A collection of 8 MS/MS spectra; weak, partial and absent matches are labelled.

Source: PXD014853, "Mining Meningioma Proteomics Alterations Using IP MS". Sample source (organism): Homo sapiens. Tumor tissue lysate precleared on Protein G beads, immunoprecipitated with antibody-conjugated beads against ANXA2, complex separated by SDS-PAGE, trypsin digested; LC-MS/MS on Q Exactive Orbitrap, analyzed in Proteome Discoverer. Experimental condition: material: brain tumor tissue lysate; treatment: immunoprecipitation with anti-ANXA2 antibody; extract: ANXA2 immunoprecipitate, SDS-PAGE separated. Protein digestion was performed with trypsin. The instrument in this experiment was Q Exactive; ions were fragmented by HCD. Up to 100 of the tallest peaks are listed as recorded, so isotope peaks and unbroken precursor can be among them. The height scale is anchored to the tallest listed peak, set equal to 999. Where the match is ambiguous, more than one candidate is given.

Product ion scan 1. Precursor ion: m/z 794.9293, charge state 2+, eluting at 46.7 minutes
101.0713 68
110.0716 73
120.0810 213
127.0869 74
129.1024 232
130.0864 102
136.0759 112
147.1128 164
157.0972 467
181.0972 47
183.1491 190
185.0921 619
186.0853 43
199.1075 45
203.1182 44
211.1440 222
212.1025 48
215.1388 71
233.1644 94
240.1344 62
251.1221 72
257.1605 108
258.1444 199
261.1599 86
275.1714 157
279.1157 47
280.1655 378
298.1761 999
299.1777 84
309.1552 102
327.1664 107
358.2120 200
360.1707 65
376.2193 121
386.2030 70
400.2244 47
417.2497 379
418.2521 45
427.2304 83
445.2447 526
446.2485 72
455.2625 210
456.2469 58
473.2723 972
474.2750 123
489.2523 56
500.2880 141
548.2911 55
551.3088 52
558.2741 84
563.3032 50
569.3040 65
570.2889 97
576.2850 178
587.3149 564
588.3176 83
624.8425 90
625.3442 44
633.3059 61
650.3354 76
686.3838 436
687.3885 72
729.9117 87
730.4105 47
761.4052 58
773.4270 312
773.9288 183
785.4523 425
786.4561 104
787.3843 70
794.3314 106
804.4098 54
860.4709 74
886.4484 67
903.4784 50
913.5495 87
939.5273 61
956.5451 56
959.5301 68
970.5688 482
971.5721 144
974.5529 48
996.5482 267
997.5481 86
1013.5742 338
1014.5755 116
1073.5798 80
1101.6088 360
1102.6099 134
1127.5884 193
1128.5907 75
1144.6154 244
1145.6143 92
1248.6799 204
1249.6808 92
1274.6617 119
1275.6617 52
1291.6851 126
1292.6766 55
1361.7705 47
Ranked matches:
- SPLFMGK[Carbamyl]VVNPTQK (confidence 0.90)
Monoisotopic mass: 1587.8443 Da | Precursor error: -0.2 ppm | Bonds covered: 12 of 13 | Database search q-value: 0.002
Peaks accounted for: Q immonium (101.0713) | F immonium (120.0810) | y1-H2O (129.1024) | y1-NH3 (130.0864) | y1 (147.1128) | a2 (157.0972) | int PT-H2O (181.0972) | int PL-CO (183.1491) | b2 (185.0921) | int PT (199.1075) | int PL (211.1440) | int NP (212.1025) | int LF-CO (233.1644) | int FM-CO (251.1221) | y2-H2O (257.1605) | y2-NH3 (258.1444) | int LF (261.1599) | y2 (275.1714) | int FM (279.1157) | b3-H2O (280.1655) | b3 (298.1761) | b3 isotope (299.1777) | int PTQ-H2O (309.1552) | int PTQ (327.1664) | y3-H2O (358.2120) | int MGK[Carbamyl] (360.1707) | y3 (376.2193) | a4 (417.2497) | a4 isotope (418.2521) | b4-H2O (427.2304) | b4 (445.2447) | b4 isotope (446.2485) | y4-H2O (455.2625) | y4-NH3 (456.2469) | y4 (473.2723) | y4 isotope (474.2750) | int PLFM (489.2523) | a5 (548.2911) | b5-H2O (558.2741) | y5-H2O (569.3040) | y5-NH3 (570.2889) | b5 (576.2850) | y5 (587.3149) | y5 isotope (588.3176) | b6 (633.3059) | y6 (686.3838) | y6 isotope (687.3885) | y7 (785.4523) | y7 isotope (786.4561) | b7-NH3 (787.3843) | b7 (804.4098) | b8-NH3 (886.4484) | b8 (903.4784) | y8-NH3 (939.5273) | y8 (956.5451) | y9-NH3 (996.5482) | y9-NH3 isotope (997.5481) | y9 (1013.5742) | y9 isotope (1014.5755) | y10-NH3 (1127.5884) | y10-NH3 isotope (1128.5907) | y10 (1144.6154) | y10 isotope (1145.6143) | y11-NH3 (1274.6617) | y11-NH3 isotope (1275.6617) | y11 (1291.6851)

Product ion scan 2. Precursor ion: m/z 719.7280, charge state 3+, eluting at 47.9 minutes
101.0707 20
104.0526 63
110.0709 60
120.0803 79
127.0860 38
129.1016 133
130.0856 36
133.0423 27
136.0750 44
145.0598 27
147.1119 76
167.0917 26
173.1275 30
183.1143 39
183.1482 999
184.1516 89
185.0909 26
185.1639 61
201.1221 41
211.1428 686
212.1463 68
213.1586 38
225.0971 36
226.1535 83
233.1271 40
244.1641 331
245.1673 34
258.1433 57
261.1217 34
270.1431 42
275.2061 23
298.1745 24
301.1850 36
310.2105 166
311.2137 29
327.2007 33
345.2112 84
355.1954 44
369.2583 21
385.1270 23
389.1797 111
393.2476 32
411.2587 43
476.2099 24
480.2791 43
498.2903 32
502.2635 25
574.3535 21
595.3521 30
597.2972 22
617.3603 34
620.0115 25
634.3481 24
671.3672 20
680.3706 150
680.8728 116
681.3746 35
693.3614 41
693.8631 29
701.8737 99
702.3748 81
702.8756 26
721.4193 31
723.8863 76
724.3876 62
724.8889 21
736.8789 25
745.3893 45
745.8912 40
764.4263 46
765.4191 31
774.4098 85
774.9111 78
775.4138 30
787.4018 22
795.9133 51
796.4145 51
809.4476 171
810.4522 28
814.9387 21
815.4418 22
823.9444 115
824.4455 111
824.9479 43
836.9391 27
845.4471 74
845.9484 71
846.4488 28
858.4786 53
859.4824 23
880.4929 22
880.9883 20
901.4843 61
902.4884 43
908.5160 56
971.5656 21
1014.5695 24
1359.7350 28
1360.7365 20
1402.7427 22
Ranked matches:
- SGIPIVTSPYQIHFTK[Carbamyl]TPK (confidence 0.85)
Monoisotopic mass: 2156.1630 Da | Precursor error: -0.4 ppm | Bonds covered: 14 of 18 | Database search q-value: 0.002
Peaks accounted for: Q immonium (101.0707) | H immonium (110.0709) | F immonium (120.0803) | y1-H2O (129.1016) | y1-NH3 (130.0856) | Y immonium (136.0750) | b2 (145.0598) | y1 (147.1119) | y2-H2O (226.1535) | y2 (244.1641) | y2 isotope (245.1673) | b3 (258.1433) | int PIV (310.2105) | int PIV isotope (311.2137) | y3-H2O (327.2007) | y3 (345.2112) | b4 (355.1954) | int PYQ (389.1797) | int PIVT (411.2587) | int SPYQ (476.2099) | int PIVTS (498.2903) | int PYQI (502.2635) | y5 (617.3603) | y11-NH3^2+ (693.3614) | y11-NH3^2+ isotope (693.8631) | y11^2+ (701.8737) | y11^2+ isotope (702.3748) | y11^2+ 2nd isotope (702.8756) | y12-NH3^2+ (736.8789) | y12^2+ (745.3893) | y12^2+ isotope (745.8912) | y6 (764.4263) | y13-NH3^2+ (787.4018) | y13^2+ (795.9133) | y13^2+ isotope (796.4145) | y14-NH3^2+ (836.9391) | y14^2+ (845.4471) | y14^2+ isotope (845.9484) | y14^2+ 2nd isotope (846.4488) | y7 (901.4843) | y7 isotope (902.4884) | y8 (1014.5695) | y11 (1402.7427)

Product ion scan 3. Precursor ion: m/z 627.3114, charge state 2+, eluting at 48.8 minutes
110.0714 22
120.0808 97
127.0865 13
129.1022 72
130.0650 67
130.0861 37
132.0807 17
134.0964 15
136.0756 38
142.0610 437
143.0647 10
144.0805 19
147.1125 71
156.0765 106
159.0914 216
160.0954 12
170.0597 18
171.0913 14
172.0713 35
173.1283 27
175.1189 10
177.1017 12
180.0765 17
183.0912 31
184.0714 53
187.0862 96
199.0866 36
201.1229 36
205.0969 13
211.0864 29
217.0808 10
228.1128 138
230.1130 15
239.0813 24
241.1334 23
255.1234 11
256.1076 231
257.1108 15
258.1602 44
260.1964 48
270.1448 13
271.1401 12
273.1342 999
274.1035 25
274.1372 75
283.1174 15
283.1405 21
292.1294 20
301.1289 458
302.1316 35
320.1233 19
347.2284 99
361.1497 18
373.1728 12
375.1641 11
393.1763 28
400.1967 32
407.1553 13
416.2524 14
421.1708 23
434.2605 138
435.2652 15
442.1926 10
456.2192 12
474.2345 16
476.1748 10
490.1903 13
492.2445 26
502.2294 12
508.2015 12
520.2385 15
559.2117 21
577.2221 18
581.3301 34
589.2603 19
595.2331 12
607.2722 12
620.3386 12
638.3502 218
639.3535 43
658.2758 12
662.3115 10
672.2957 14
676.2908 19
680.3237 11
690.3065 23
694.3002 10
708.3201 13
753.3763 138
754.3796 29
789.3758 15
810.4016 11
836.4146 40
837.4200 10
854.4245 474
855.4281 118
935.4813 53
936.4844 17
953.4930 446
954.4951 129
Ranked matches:
- [Carbamidomethyl]-GWVTDGFSSLK (confidence 0.65)
Peaks accounted for: F immonium (120.0808) | y1-H2O (129.1022) | y1-NH3 (130.0861) | y1 (147.1125) | W immonium (159.0914) | W immonium isotope (160.0954) | int VT-CO (173.1283) | int GF-CO (177.1017) | int VT (201.1229) | int GF (205.0969) | int TD (217.0808) | y2 (260.1964) | a2 (273.1342) | int TDG (274.1035) | a2 isotope (274.1372) | b2-H2O (283.1174) | int GFS (292.1294) | b2 (301.1289) | b2 isotope (302.1316) | int DGF (320.1233) | y3 (347.2284) | int VTDG (373.1728) | b3 (400.1967) | int DGFS (407.1553) | y4-H2O (416.2524) | int TDGF (421.1708) | y4 (434.2605) | y4 isotope (435.2652) | int WVTD (502.2294) | y5 (581.3301) | y6-H2O (620.3386) | y6 (638.3502) | y6 isotope (639.3535) | y7 (753.3763) | y7 isotope (754.3796) | y8-H2O (836.4146) | y8-H2O isotope (837.4200) | y8 (854.4245) | y8 isotope (855.4281) | y9-H2O (935.4813) | y9-H2O isotope (936.4844) | y9 (953.4930) | y9 isotope (954.4951)

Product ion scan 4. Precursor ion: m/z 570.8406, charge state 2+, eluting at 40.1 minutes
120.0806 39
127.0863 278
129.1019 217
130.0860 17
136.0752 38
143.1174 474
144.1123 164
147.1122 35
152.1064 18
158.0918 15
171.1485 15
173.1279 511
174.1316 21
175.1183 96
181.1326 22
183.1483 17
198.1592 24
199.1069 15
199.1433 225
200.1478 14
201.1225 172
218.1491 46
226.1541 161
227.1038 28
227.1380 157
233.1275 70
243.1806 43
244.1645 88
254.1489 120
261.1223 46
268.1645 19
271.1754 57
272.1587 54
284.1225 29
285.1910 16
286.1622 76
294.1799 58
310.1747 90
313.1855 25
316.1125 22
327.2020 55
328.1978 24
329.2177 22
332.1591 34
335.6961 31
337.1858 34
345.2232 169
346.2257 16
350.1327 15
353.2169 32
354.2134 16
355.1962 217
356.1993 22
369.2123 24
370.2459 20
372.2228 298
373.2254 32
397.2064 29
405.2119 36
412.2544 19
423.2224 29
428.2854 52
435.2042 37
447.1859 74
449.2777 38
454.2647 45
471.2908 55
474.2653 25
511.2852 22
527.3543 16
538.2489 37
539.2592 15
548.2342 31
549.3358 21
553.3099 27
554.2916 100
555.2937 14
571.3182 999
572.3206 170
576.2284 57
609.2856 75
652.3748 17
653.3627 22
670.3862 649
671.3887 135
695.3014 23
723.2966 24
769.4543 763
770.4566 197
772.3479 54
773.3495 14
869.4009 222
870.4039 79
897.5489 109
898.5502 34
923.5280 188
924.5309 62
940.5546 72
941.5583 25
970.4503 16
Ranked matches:
- SLK[Carbamyl]VVPEGIR (confidence 0.85)
Monoisotopic mass: 1139.6663 Da | Precursor error: +0.3 ppm | Bonds covered: 7 of 9 | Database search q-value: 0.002
Peaks accounted for: y1-NH3 (158.0918) | int VV-CO (171.1485) | a2 (173.1279) | a2 isotope (174.1316) | y1 (175.1183) | int PE-CO (199.1069) | int VV (199.1433) | int VV isotope (200.1478) | b2 (201.1225) | int PE (227.1038) | y2-NH3 (271.1754) | int PEG (284.1225) | int LK[Carbamyl] (285.1910) | y5^2+ (286.1622) | y3-NH3 (328.1978) | y6^2+ (335.6961) | y3 (345.2232) | y3 isotope (346.2257) | b3-H2O (354.2134) | b3-NH3 (355.1962) | b3-NH3 isotope (356.1993) | int K[Carbamyl]VV (370.2459) | b3 (372.2228) | b3 isotope (373.2254) | int PEGI (397.2064) | b4-NH3 (454.2647) | b4 (471.2908) | y4 (474.2653) | y5-H2O (553.3099) | y5-NH3 (554.2916) | y5-NH3 isotope (555.2937) | y6-H2O (652.3748) | y6-NH3 (653.3627) | y6 (670.3862) | y6 isotope (671.3887) | y7 (769.4543) | y7 isotope (770.4566) | y8-NH3 (923.5280) | y8-NH3 isotope (924.5309) | y8 (940.5546) | y8 isotope (941.5583)

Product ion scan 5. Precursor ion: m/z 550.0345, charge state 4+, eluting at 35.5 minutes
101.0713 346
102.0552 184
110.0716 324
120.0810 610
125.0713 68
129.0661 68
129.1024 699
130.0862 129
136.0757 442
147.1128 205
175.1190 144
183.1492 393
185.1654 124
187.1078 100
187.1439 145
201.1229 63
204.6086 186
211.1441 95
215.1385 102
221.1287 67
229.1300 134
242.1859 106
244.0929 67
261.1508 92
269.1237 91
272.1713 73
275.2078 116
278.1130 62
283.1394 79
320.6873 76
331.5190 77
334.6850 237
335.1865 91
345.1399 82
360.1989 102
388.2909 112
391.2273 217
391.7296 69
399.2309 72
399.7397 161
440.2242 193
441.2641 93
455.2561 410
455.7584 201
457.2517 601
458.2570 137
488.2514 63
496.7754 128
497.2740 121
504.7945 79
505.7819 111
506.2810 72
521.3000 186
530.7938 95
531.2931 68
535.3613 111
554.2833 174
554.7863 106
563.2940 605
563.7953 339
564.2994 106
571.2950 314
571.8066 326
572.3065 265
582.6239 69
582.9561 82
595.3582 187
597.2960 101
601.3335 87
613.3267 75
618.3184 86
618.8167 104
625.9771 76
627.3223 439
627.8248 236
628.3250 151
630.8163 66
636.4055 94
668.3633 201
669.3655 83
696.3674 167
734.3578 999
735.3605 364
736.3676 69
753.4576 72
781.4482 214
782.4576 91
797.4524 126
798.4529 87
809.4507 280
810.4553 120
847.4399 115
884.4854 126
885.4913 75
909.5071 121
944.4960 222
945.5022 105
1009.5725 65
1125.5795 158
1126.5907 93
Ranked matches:
- RGH[Carbamidomethyl]LFLQTDQPIYNPGQR (confidence 0.50)
- [Carbamidomethyl]-RGHLFLQTDQPIYNPGQR (confidence 0.20)
The peaks do not settle the modification site.
Peaks accounted for (first sequence): Q immonium (101.0713) | H immonium (110.0716) | F immonium (120.0810) | Y immonium (136.0757) | y1 (175.1190) | int PI-CO (183.1492) | b3^2+ (204.6086) | int PI (211.1441) | y4^2+ (229.1300) | int DQ (244.0929) | b4^2+ (261.1508) | int NPG (269.1237) | int YN (278.1130) | int PGQ (283.1394) | b5^2+ (334.6850) | b5^2+ isotope (335.1865) | int QTD (345.1399) | y3 (360.1989) | b6^2+ (391.2273) | b6^2+ isotope (391.7296) | y4-NH3 (440.2242) | b7^2+ (455.2561) | b7^2+ isotope (455.7584) | y4 (457.2517) | y4 isotope (458.2570) | int PIYN (488.2514) | b8-H2O^2+ (496.7754) | b8-H2O^2+ isotope (497.2740) | b8^2+ (505.7819) | b8^2+ isotope (506.2810) | b4 (521.3000) | b9-H2O^2+ (554.2833) | b9-H2O^2+ isotope (554.7863) | b9^2+ (563.2940) | b9^2+ isotope (563.7953) | b9^2+ 2nd isotope (564.2994) | y5 (571.2950) | b10-H2O^2+ (618.3184) | b10-H2O^2+ isotope (618.8167) | b10^2+ (627.3223) | b10^2+ isotope (627.8248) | b10^2+ 2nd isotope (628.3250) | b5 (668.3633) | b5 isotope (669.3655) | y6 (734.3578) | y6 isotope (735.3605) | y6 2nd isotope (736.3676) | a6 (753.4576) | b6 (781.4482) | b6 isotope (782.4576) | y7 (847.4399) | b7 (909.5071) | y8 (944.4960) | y8 isotope (945.5022) | b9 (1125.5795) | b9 isotope (1126.5907)

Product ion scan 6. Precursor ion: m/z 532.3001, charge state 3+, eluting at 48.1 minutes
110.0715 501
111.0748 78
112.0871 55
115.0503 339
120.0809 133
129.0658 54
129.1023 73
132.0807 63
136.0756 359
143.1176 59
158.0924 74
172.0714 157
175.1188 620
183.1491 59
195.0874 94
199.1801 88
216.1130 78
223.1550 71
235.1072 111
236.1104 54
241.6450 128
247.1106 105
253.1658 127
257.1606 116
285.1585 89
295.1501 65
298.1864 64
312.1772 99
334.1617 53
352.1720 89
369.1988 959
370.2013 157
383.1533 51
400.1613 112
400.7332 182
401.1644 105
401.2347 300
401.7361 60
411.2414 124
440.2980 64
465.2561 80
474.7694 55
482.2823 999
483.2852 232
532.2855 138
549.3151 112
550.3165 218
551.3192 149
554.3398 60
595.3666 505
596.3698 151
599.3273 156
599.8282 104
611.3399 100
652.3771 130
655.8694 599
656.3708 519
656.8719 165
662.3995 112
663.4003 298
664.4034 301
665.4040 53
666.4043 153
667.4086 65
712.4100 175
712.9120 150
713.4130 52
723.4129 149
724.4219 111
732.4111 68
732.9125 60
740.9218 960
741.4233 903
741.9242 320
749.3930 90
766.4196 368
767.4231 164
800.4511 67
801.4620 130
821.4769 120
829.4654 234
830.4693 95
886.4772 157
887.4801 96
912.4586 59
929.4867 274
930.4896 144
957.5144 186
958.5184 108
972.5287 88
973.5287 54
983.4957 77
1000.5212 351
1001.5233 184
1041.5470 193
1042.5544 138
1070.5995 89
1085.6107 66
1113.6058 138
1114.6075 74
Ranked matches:
- [Carbamyl]-AGLLRPDYALLGHR (confidence 0.85)
Monoisotopic mass: 1593.8740 Da | Precursor error: +2.8 ppm | Bonds covered: 12 of 13 | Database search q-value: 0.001
Peaks accounted for: H immonium (110.0715) | H immonium isotope (111.0748) | R-NH3 immonium (112.0871) | b1 (115.0503) | Y immonium (136.0756) | y1-NH3 (158.0924) | b2 (172.0714) | y1 (175.1188) | int GH (195.0874) | int YA (235.1072) | y4^2+ (241.6450) | a3 (257.1606) | b3 (285.1585) | y2-NH3 (295.1501) | y5^2+ (298.1864) | y2 (312.1772) | y3-NH3 (352.1720) | y3 (369.1988) | y3 isotope (370.2013) | int GLLR (440.2980) | y4-NH3 (465.2561) | y4 (482.2823) | y4 isotope (483.2852) | b5 (554.3398) | y5 (595.3666) | y5 isotope (596.3698) | y10^2+ (599.3273) | y10^2+ isotope (599.8282) | y11^2+ (655.8694) | y11^2+ isotope (656.3708) | y11^2+ 2nd isotope (656.8719) | y6 (666.4043) | y6 isotope (667.4086) | y12^2+ (712.4100) | y12^2+ isotope (712.9120) | y12^2+ 2nd isotope (713.4130) | y13-NH3^2+ (732.4111) | y13-NH3^2+ isotope (732.9125) | y13^2+ (740.9218) | y13^2+ isotope (741.4233) | y13^2+ 2nd isotope (741.9242) | b7-NH3 (749.3930) | b7 (766.4196) | b7 isotope (767.4231) | y7 (829.4654) | y7 isotope (830.4693) | b8-NH3 (912.4586) | b8 (929.4867) | b8 isotope (930.4896) | a9 (972.5287) | a9 isotope (973.5287) | b9-NH3 (983.4957) | b9 (1000.5212) | b9 isotope (1001.5233) | y9 (1041.5470) | y9 isotope (1042.5544) | a10 (1085.6107) | b10 (1113.6058) | b10 isotope (1114.6075)

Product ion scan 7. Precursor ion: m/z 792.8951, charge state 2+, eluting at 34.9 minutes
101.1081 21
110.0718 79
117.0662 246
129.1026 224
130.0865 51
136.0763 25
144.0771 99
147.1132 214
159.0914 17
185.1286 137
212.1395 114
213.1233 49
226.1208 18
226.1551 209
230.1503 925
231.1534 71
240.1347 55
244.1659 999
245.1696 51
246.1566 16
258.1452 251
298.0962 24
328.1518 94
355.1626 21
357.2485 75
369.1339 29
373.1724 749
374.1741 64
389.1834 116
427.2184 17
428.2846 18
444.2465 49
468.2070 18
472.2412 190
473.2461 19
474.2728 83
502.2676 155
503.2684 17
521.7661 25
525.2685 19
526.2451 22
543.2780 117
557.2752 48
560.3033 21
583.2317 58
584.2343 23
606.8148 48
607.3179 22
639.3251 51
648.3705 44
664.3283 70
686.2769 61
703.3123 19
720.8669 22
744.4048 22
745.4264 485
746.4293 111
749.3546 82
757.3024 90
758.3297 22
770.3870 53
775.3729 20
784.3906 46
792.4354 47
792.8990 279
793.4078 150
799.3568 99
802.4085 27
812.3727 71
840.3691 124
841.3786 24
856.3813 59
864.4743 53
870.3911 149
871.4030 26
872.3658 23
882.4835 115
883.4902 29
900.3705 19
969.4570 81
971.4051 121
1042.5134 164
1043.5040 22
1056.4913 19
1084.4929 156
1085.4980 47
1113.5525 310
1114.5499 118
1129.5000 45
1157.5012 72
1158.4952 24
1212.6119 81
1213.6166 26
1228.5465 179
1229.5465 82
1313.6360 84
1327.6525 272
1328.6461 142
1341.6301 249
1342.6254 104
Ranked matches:
- [Carbamidomethyl]-SIDVAC[Carbamidomethyl]HPGYALPK (confidence 0.80)
Peaks accounted for: K immonium (101.1081) | H immonium (110.0718) | a1 (117.0662) | y1-H2O (129.1026) | y1-NH3 (130.0865) | Y immonium (136.0763) | y1 (147.1132) | int AL (185.1286) | y2-H2O (226.1551) | a2 (230.1503) | a2 isotope (231.1534) | b2-H2O (240.1347) | y2 (244.1659) | y2 isotope (245.1696) | b2 (258.1452) | int C[Carbamidomethyl]H (298.0962) | b3-H2O (355.1626) | y3 (357.2485) | int AC[Carbamidomethyl]H (369.1339) | b3 (373.1724) | b3 isotope (374.1741) | int PGYA (389.1834) | y4 (428.2846) | a4 (444.2465) | b4 (472.2412) | b4 isotope (473.2461) | int PGYAL (502.2676) | int PGYAL isotope (503.2684) | y9^2+ (521.7661) | b5-H2O (525.2685) | b5 (543.2780) | y10^2+ (557.2752) | y11^2+ (606.8148) | y11^2+ isotope (607.3179) | y6 (648.3705) | y12^2+ (664.3283) | b6 (703.3123) | y13^2+ (720.8669) | y7 (745.4264) | y7 isotope (746.4293) | precursor-NH3^2+ (784.3906) | precursor^2+ (792.8990) | precursor^2+ isotope (793.4078) | a7 (812.3727) | b7 (840.3691) | b7 isotope (841.3786) | y8 (882.4835) | y8 isotope (883.4902) | y9 (1042.5134) | y10 (1113.5525) | y10 isotope (1114.5499) | b10 (1157.5012) | b10 isotope (1158.4952) | y11 (1212.6119) | y11 isotope (1213.6166) | b11 (1228.5465) | b11 isotope (1229.5465) | a12 (1313.6360) | y12 (1327.6525) | y12 isotope (1328.6461) | b12 (1341.6301) | b12 isotope (1342.6254)

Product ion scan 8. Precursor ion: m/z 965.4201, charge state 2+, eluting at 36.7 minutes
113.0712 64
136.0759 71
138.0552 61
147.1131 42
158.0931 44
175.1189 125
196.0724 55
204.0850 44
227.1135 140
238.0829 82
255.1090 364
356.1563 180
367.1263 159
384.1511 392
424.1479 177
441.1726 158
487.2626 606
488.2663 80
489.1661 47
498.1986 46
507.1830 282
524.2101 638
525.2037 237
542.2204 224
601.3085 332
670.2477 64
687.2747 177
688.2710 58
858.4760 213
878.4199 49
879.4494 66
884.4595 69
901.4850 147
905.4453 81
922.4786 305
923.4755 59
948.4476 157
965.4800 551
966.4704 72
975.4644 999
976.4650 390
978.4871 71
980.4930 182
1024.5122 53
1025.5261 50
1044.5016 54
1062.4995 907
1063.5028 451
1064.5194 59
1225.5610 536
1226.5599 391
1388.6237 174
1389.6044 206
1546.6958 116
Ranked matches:
- [Delta:H(2)C(2)]-NNEGTYYSPNYNPQSR (confidence 0.85)
Monoisotopic mass: 1928.8289 Da | Precursor error: -1.7 ppm | Bonds covered: 11 of 15 | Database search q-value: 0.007
Peaks accounted for: a1 (113.0712) | Y immonium (136.0759) | y1-NH3 (158.0931) | y1 (175.1189) | a2 (227.1135) | b2-NH3 (238.0829) | b2 (255.1090) | a3 (356.1563) | b3-NH3 (367.1263) | b3 (384.1511) | b4-NH3 (424.1479) | b4 (441.1726) | y4 (487.2626) | y4 isotope (488.2663) | b5-H2O (524.2101) | b5 (542.2204) | y5 (601.3085) | b6-H2O (687.2747) | y7 (878.4199) | y8 (975.4644) | y8 isotope (976.4650) | y9 (1062.4995) | y9 isotope (1063.5028) | y10 (1225.5610) | y10 isotope (1226.5599) | y11 (1388.6237) | y13 (1546.6958)